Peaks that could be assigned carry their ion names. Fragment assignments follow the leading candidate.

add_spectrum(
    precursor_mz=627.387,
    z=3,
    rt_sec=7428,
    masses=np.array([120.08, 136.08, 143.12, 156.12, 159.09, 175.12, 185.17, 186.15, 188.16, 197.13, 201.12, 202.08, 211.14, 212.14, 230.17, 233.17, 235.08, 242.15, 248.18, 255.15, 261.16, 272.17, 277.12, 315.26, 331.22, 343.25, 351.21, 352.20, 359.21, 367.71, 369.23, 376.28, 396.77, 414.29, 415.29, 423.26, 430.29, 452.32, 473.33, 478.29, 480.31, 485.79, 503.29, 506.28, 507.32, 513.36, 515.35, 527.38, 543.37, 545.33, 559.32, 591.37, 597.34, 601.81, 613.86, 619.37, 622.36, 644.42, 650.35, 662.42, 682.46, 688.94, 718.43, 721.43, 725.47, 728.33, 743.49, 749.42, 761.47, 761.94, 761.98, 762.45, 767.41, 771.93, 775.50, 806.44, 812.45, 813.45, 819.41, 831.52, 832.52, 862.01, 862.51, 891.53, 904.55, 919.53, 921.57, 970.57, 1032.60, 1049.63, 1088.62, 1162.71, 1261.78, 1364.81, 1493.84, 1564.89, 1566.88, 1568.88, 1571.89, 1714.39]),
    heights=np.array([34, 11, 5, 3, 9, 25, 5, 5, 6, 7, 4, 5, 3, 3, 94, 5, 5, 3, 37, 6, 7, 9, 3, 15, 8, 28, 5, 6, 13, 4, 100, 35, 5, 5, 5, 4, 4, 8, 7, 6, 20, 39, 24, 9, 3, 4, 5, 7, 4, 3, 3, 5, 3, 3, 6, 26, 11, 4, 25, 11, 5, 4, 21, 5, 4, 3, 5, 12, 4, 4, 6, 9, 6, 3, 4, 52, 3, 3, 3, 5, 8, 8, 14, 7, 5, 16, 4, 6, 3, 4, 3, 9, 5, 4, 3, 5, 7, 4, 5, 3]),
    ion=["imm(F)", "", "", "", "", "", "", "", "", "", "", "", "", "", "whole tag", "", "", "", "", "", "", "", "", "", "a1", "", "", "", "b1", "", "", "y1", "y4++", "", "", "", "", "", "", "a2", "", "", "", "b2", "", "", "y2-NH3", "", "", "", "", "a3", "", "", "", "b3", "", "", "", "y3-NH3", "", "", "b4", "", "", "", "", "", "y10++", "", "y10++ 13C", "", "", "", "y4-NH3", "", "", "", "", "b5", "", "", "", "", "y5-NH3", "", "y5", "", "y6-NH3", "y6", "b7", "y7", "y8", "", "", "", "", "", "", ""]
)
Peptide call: [+229.1629]-EFLVLQEIFRK[+229.1629], probability 99%
Matched intensity: 31%
Bonds covered: 8 of 10
Source protein: Calcium uptake protein 3, mitochondrial (Micu3, Q9CTY5)
Position in protein: 249-259
Protein's organism: Mus musculus
Order not fixed by the main ion series: I8-R10

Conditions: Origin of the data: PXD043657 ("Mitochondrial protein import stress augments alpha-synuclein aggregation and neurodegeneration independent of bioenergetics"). Sample origin: Mus musculus. Sample conditions: material: spinal cord, Triton X-100 insoluble fraction; extract: 0.5% Triton X-100 insoluble fraction. Enzymatic digestion was performed using trypsin. The mass spectrometer used for acquisition was Orbitrap Fusion Lumos.